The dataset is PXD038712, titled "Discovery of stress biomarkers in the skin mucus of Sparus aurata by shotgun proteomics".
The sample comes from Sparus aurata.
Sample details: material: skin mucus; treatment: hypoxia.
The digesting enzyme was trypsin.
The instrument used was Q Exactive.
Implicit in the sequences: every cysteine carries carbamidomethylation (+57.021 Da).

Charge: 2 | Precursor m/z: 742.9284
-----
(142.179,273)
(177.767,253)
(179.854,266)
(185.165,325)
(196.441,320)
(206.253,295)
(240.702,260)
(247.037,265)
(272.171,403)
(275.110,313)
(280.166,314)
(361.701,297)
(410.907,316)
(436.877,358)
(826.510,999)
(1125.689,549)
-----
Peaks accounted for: y2 (272.171) | y7 (826.510) | y10 (1125.689)
Possible peptides:
#1 DFPSLVTIQVLPR (confidence 90%)
Elemental formula: C69H113N17O19
Theoretical neutral mass: 1483.8399 Da
Matched intensity: 34%
Bond coverage: 3 of 12
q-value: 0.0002
Protein: protein O-GlcNAcase (ogal, A0A671TJV9)
Species: Sparus aurata
Measured neutral mass: 1483.842 Da